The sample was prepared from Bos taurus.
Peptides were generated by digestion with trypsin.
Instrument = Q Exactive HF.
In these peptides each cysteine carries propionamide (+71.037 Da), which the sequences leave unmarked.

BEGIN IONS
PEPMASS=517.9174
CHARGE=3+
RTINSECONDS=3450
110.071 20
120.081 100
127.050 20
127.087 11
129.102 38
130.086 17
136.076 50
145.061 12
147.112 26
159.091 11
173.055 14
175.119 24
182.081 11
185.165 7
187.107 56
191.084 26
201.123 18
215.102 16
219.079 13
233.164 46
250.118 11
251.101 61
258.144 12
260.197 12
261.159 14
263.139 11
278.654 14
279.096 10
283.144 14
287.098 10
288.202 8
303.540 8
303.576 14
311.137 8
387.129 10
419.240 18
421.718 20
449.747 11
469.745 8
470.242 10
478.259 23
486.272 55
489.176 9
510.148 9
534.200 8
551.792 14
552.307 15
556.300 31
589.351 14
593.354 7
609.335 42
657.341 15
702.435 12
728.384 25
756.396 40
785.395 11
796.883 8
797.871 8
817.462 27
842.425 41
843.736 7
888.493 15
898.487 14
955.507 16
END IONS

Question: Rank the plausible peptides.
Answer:
1. GDNYFLNATHMLR: very high

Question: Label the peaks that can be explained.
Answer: 120.081 (imm F); 136.076 (imm Y); 842.425 (y(7)); 556.300 (y(4)); 728.384 (y(6)); 175.119 (y(1)); 478.259 (y(8)²⁺); 110.071 (imm H); 421.718 (y(7)²⁺); 419.240 (y(3)); 955.507 (y(8)); 657.341 (y(5)); 173.055 (b(2)); 551.792 (y(9)²⁺); 278.654 (y(4)²⁺); 145.061 (a(2)); 287.098 (b(3)); 469.745 (y(8)-NH3²⁺); 288.202 (y(2))

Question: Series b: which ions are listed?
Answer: b2 and b3.

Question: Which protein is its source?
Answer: Phenylalanine--tRNA ligase, mitochondrial (FARS2, Q08D87), residues 136 to 148.